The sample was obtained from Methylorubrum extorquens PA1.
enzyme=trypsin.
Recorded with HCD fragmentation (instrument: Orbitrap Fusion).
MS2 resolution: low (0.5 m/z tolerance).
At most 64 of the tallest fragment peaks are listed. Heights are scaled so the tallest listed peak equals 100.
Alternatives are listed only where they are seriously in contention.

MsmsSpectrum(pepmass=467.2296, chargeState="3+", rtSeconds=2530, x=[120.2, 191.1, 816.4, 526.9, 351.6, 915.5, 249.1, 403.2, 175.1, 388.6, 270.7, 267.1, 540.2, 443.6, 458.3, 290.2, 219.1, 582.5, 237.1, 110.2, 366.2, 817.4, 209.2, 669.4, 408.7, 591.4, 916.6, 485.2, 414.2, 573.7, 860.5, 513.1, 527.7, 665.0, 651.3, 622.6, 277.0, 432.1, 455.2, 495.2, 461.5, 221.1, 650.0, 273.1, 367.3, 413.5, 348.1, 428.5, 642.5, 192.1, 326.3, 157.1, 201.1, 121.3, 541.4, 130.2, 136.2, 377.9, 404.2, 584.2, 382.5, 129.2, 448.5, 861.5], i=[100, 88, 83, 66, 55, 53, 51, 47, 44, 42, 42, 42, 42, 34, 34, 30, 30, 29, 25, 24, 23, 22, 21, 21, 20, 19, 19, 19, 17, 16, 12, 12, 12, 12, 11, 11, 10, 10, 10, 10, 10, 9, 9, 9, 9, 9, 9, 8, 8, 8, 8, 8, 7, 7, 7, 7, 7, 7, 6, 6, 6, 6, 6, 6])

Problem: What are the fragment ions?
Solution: y1+ (175.1), y2+ (290.2), y3+ (403.2), y4+ (540.2), y4++ (270.7), y5+ (669.4), y6+ (816.4), y6++ (408.7), y7+ (915.5), y7++ (458.3), y8++ (526.9), y8+++ (351.6), y9++ (591.4), y10++ (665.0), y10+++ (443.6), b2+ (219.1), b3+ (348.1), b4+ (485.2), b5+ (584.2), b6++ (366.2), b7+ (860.5), y1-H2O+ (157.1), y5-H2O+ (651.3), y5-H2O++ (326.3), b2-H2O+ (201.1), a2+ (191.1), y6+++ or y2-NH3+ (273.1), precursor-H2O+++ (461.5), Imm-F (120.2), y3+ M+1 (404.2), y4+ M+1 (541.4), y6+ M+1 (817.4), b7+ M+1 (861.5), y7+ M+1 (916.6)

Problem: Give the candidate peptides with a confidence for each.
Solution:
1) AFEHVFEHLDR | 0.99